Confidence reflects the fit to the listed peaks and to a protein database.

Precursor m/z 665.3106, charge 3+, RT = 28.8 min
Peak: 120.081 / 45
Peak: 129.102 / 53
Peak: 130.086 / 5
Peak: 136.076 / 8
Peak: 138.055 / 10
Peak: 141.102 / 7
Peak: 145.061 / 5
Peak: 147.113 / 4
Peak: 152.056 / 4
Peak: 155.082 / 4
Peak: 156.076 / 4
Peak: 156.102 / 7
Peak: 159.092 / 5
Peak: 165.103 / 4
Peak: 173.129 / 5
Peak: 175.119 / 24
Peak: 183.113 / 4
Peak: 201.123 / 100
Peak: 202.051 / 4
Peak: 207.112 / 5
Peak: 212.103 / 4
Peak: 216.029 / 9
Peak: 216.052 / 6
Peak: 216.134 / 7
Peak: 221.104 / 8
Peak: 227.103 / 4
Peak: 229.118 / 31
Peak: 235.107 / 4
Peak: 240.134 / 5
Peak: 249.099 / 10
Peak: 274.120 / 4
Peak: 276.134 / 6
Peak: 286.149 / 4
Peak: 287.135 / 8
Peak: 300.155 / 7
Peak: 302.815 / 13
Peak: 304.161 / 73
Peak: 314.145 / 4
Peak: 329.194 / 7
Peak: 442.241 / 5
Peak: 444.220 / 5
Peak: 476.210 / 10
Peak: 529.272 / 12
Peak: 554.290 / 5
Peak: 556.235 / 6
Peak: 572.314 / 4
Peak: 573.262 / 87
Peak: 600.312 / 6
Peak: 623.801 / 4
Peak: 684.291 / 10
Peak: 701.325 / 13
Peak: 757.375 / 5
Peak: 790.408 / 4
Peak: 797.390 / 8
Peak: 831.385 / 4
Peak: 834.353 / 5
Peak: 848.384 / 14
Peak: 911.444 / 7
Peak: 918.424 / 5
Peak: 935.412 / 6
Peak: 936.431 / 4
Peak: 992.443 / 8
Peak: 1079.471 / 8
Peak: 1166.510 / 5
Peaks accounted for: 175.119 y1 +R; 304.161 y2 +E; 476.210 y4 +GD; 573.262 y5 +P; 287.135 y5(2+); 701.325 y6 +Q; 848.384 y7 +F; 992.443 y9 +GS; 1079.471 y10 +S; 1166.510 y11 +S; 229.118 b2 +DI; 300.155 b3 +A; 286.149 y2-H2O; 556.235 y5-NH3; 684.291 y6-NH3; 554.290 b6-H2O; 201.123 a2; 145.061 internal SG; 155.082 internal PG; 207.112 internal SF-CO; 216.134 internal SK; 235.107 internal SF; 276.134 internal FQ; 314.145 internal GGQA; 120.081 immonium F
Proposed sequence: DIASKGGQASSGSFQPGDER
Est. probability: 0.99
Modifications: none
Precursor error: -1.9 ppm
Matched intensity: 64%
Bonds covered: 11 of 19

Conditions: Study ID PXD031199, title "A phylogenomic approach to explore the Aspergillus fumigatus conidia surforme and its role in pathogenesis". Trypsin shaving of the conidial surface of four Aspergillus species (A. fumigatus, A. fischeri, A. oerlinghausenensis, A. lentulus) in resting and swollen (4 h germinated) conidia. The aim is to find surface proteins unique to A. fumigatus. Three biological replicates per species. Sample details: material: conidial surface peptides (trypsin shaving); medium: potato dextrose agar. Enzyme: trypsin. The spectra were recorded on Q Exactive HF.